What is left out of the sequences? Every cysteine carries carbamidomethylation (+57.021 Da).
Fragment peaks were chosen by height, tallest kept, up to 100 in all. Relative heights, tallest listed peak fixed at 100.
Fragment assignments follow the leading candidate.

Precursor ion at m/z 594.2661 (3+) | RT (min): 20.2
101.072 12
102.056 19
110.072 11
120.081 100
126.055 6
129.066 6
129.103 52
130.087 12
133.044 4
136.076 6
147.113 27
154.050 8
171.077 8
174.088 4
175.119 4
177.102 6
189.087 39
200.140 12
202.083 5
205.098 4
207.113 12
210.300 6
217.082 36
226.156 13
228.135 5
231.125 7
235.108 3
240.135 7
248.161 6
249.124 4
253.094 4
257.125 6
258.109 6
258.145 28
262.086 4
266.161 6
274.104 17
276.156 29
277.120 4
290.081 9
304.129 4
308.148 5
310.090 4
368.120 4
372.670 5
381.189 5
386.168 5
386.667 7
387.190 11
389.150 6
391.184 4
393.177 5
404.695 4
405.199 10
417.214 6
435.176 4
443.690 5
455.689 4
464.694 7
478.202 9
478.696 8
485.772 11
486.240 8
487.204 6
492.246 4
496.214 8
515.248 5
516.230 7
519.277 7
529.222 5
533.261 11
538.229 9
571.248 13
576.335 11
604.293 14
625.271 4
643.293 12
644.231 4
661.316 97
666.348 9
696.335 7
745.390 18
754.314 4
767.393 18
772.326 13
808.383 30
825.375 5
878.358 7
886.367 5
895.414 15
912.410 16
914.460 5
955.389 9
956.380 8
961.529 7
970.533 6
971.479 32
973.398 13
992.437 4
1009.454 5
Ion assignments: 147.113 y(1); 276.156 y(2); 405.199 y(3); 533.261 y(4); 604.293 y(5); 661.316 y(6); 808.383 y(7); 404.695 y(7)^2; 895.414 y(8); 1009.454 y(9); 266.161 b(2); 381.189 b(3); 496.214 b(4); 772.326 b(6); 386.667 b(6)^2; 886.367 b(7); 443.690 b(7)^2; 973.398 b(8); 487.204 b(8)^2; 129.103 y(1)-18; 130.087 y(1)-17; 258.145 y(2)-18; 387.190 y(3)-18; 515.248 y(4)-18; 516.230 y(4)-17; 992.437 y(9)-17; 478.202 b(4)-18; 625.271 b(5)-18; 754.314 b(6)-18; 435.176 b(7)-17^2; 955.389 b(8)-18; 956.380 b(8)-17; 478.696 b(8)-17^2; 129.066 internal GA; 174.088 internal NS-28; 177.102 internal FG-28; 202.083 internal NS; 205.098 internal FG; 207.113 internal SF-28; 235.108 internal SF; 249.124 internal FE-28; 253.094 internal HD; 257.125 internal GAQ; 258.109 internal QE; 277.120 internal FE; 368.120 internal HDD; 386.168 internal GAQE; 101.072 immonium Q; 102.056 immonium E; 110.072 immonium H; 120.081 immonium F
Best hit: KHDDFENSFGAQEEK [high, 99%]
Modifications: none
Elemental formula: C76H109N21O29
Mass error: +3.6 ppm
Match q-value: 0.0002
Measured neutral mass: 1779.776 Da

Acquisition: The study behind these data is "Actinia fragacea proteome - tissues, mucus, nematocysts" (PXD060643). Material from Actinia fragacea was analysed. Sample details: extract: SDT buffer protein extract, trypsin digest. Proteins were digested with trypsin. Mass spectrometer: Q Exactive HF. Fragmentation method: HCD.